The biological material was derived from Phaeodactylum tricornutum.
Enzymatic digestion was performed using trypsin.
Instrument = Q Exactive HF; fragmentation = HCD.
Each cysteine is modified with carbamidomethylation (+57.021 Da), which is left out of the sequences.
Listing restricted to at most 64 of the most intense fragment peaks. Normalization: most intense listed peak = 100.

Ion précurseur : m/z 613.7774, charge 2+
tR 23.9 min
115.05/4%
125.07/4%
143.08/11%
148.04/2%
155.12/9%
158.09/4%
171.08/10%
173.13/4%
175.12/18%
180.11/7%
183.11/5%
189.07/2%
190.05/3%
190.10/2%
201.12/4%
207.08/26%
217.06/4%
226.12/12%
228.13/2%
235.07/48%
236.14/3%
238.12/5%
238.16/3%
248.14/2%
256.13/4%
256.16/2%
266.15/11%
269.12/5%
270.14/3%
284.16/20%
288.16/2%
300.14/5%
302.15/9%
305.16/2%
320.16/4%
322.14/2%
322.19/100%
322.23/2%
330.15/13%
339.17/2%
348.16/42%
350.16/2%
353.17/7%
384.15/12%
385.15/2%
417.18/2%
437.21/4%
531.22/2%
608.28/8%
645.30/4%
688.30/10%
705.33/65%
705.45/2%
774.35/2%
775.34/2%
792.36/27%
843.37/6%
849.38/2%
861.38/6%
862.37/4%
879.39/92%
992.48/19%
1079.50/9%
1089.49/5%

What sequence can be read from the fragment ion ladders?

The precursor m/z of 613.7774 at charge 2+ translates to a neutral mass of 1225.540 Da.

y ions: C-terminus first, starting mass water plus a proton (19.018):
y1 175.12: +156.10 = R
y2 322.19: +147.07 = F
y3 437.21: +115.02 = D
y5 608.28: +171.07 = a gap (could be G + N, in either order)
y6 705.33: +97.05 = P
y7 792.36: +87.03 = S
y8 879.39: +87.03 = S
y9 992.48: +113.09 = L/I
y10 1079.50: +87.02 = S
End of the y ladder to MH+: 147.05 = M(+15.99)

b series, N-terminal end first, starting from the mass of a proton (1.007):
b2 235.07: +234.06 = a gap (could be M(+15.99) + S, in either order)
b3 348.16: +113.09 = L/I

Combined: M(ox)SLSSP(171.07 Da)DFR. These steps give only the mass of each gap. L stands for leucine or isoleucine, which have the same mass.

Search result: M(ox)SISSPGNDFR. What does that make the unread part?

GN accounts for the 171.07 gap (calc. 171.064).
Peptide mass: 1225.540 Da (calculated).

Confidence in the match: high
Annotation: 158.09: y_1-NH3, 171.08: b_2-CH4SO, 173.13: internal SI-CO, 175.12: y_1, 183.11: internal SI-H2O, 201.12: internal SI, 207.08: a_2, 217.06: b_2-H2O, 235.07: b_2, 269.12: internal PGN, 270.14: internal SIS-H2O, 284.16: b_3-CH4SO, 288.16: internal SIS, 305.16: y_2-NH3, 320.16: a_3, 322.19: y_2, 330.15: b_3-H2O, 348.16: b_3, 353.17: y_6^2, 384.15: internal PGND, 417.18: b_4-H2O, 437.21: y_3, 531.22: internal PGNDF, 608.28: y_5, 688.30: y_6-NH3, 705.33: y_6, 774.35: y_7-H2O, 775.34: y_7-NH3, 792.36: y_7, 861.38: y_8-H2O, 862.37: y_8-NH3, 879.39: y_8, 992.48: y_9, 1079.50: y_10